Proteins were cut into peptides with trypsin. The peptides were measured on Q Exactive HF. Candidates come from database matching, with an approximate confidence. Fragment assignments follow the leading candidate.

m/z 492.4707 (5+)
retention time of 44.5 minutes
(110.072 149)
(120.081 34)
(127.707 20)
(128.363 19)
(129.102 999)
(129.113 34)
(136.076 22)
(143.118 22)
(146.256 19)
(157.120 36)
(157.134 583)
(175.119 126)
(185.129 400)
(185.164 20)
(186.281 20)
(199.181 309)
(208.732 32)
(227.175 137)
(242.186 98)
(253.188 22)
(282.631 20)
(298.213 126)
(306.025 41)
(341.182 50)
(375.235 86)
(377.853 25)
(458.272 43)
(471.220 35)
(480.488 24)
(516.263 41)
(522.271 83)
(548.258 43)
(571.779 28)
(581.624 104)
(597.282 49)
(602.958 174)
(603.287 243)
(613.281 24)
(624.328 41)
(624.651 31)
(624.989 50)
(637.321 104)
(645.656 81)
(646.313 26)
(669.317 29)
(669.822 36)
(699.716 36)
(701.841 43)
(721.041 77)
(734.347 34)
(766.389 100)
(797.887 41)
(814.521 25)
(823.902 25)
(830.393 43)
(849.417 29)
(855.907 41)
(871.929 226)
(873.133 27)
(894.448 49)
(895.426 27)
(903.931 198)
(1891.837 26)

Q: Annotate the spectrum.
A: y1 +R (175.119); y3 +TV (375.235); y4 +M(+15.99) (522.271); y7 +GNH (830.393); y9(2+) +HQ (548.258); y11(2+) +IE (669.317); y13(2+) +KE (797.887); y15(2+) +PD (903.931); y15(3+) (602.958); y16(3+) +K (645.656); y18(3+) +LL (721.041); b2 +IA (185.129); b3 +L (298.213); y4-64 (458.272); y8-17(2+) (471.220); y9-64(2+) (516.263); y11-64(2+) (637.321); y15-64(2+) (871.929); y15-17(2+) (895.426); a2 (157.134); int(KPD) (341.182); Imm-H (110.072); Imm-R (129.113); y15(3+)+i (603.287); y11(2+)+i (669.822)

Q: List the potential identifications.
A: IALLLKPDKEIEHQGNHM(+15.99)TVR
Posterior probability: 99%

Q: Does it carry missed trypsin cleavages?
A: Yes; the enzyme missed 1, after K9.